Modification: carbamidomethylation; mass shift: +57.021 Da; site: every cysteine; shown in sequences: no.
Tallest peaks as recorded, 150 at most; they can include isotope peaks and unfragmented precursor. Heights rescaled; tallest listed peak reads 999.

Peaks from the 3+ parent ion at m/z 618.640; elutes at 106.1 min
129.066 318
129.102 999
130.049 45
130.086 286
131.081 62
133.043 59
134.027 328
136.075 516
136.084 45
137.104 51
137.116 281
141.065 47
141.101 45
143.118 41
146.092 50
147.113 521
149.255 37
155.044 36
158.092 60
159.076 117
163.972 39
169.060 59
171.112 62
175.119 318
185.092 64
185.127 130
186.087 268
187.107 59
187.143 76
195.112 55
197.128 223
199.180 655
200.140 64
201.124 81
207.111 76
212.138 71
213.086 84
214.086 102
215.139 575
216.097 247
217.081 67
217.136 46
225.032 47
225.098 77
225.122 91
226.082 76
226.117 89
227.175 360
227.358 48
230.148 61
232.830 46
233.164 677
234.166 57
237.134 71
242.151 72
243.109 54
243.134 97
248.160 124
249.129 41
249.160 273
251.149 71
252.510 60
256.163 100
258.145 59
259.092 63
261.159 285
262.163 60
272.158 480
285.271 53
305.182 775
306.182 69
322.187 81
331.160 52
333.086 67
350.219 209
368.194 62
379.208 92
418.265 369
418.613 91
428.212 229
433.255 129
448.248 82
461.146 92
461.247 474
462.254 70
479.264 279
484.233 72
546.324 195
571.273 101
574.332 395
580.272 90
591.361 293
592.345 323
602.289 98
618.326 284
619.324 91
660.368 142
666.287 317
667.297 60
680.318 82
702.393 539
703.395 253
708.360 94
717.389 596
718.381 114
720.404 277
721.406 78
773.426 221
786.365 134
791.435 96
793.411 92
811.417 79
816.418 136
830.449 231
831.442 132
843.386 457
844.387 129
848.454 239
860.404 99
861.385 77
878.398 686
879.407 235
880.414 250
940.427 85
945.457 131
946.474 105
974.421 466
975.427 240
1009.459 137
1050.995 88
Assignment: EIVHIQAGQ[Deamidated]CGNQIGTK
Certainty: 0.55
Next best: EIVHIQAGQCGNQIGTK via the M+1 peak, 0.20; EIVHIQAGQCGN[Deamidated]QIGTK, 0.15
Protein: Tubulin beta-6 chain (TUBB6, Q9BUF5)
Residues: 3-19
Taxon: Homo sapiens
Precursor neutral mass: 1852.898 Da
Peak identities, assuming the first: {"147.113": "y1", "248.160": "y2", "305.182": "y3", "418.265": "y4", "546.324": "y5", "660.368": "y6", "717.389": "y7", "243.134": "b2", "479.264": "b4", "592.345": "b5", "720.404": "b6", "791.435": "b7", "129.102": "y1-H2O", "130.086": "y1-NH3", "230.148": "y2-H2O", "201.124": "y4-NH3^2", "225.122": "b2-H2O", "461.247": "b4-H2O", "574.332": "b5-H2O", "702.393": "b6-H2O", "773.426": "b7-H2O", "830.449": "b8-H2O", "215.139": "a2", "272.158": "internal IGT", "350.219": "internal IVH", "379.208": "internal HIQ", "461.146": "internal Q[Deamidated]CGN", "133.043": "immonium C(cam)", "462.254": "b4-H2O iso1", "703.395": "b6-H2O iso1", "721.406": "b6 iso1"}

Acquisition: Species sampled: Homo sapiens. Proteins were proteolysed with trypsin. Fragmentation | HCD.